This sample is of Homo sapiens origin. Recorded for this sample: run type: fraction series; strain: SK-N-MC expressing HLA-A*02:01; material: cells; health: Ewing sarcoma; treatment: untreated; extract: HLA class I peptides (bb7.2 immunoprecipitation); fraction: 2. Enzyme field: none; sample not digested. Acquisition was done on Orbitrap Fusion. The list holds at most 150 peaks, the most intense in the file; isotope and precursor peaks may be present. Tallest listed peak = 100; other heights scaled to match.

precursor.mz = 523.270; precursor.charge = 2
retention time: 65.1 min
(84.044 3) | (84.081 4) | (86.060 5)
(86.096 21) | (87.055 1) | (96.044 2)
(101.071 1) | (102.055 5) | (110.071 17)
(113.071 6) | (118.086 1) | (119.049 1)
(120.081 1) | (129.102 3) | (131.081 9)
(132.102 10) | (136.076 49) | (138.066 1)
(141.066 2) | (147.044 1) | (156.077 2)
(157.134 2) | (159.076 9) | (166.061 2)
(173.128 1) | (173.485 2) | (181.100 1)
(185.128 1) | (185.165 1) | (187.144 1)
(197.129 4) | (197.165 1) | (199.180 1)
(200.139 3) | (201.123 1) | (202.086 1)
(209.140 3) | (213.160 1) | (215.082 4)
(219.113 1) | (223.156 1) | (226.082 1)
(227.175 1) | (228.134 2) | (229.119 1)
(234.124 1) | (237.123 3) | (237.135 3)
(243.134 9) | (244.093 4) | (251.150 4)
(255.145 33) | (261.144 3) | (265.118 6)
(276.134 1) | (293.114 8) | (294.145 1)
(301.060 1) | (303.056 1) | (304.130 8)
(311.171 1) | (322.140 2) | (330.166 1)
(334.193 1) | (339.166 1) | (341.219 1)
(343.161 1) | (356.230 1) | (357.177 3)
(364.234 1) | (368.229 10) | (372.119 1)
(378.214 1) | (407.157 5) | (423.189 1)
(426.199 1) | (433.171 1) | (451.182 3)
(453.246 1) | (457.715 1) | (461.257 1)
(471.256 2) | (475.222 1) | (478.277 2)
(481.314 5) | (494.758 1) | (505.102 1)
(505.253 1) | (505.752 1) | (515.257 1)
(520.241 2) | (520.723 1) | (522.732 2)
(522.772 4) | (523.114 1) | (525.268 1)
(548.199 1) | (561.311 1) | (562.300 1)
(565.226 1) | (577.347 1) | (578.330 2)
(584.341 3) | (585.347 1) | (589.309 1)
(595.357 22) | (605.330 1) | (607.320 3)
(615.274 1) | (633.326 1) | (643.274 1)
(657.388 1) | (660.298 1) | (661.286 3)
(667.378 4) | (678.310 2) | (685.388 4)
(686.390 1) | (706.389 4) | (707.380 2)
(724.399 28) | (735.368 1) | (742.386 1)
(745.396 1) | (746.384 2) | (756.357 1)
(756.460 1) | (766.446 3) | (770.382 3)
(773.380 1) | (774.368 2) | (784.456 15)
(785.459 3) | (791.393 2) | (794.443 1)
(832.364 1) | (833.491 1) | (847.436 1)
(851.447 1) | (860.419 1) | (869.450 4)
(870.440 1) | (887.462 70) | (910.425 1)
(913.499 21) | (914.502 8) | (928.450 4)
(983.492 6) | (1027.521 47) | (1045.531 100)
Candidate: GTYENLIHV - 99%
Monoisotopic mass: 1044.5240 Da
Matched intensity: 66%
Backbone bonds with an ion: 8 of 8
Protein: E3 ubiquitin-protein ligase TRAF7 (TRAF7, Q6Q0C0)
Protein positions: 575-583
Organism: Homo sapiens
Order not fixed by the main ion series: none
Assignments: 84.044 -> Imm-E-H2O, 86.096 -> Imm-L/I, 87.055 -> Imm-N, 102.055 -> Imm-E, 110.071 -> Imm-H, 118.086 -> y1, 131.081 -> a2, 136.076 -> Imm-Y, 141.066 -> b2-H2O, 159.076 -> b2, 199.180 -> int LI-CO, 200.139 -> int NL-CO, 223.156 -> int IH-CO, 226.082 -> int EN-H2O, 227.175 -> int LI, 228.134 -> int NL, 237.123 -> int TY-CO, 237.135 -> y2-H2O, 244.093 -> int EN, 251.150 -> int IH, 255.145 -> y2, 265.118 -> int TY, 293.114 -> int YE, 294.145 -> a3, 304.130 -> b3-H2O, 322.140 -> b3, 339.166 -> int ENL-H2O, 341.219 -> int NLI, 357.177 -> int ENL, 364.234 -> int LIH, 368.229 -> y3, 407.157 -> int YEN, 423.189 -> a4, 433.171 -> b4-H2O, 451.182 -> b4, 478.277 -> int NLIH, 481.314 -> y4, 494.758 -> y8++, 520.241 -> int YENL, 548.199 -> b5-NH3, 565.226 -> b5, 578.330 -> y5-NH3, 595.357 -> y5, 660.298 -> b6-H2O, 661.286 -> b6-NH3, 678.310 -> b6, 706.389 -> y6-H2O, 724.399 -> y6, 773.380 -> b7-H2O, 774.368 -> b7-NH3, 791.393 -> b7, 869.450 -> y7-H2O, 870.440 -> y7-NH3, 887.462 -> y7, 928.450 -> b8, 1045.531 -> precursor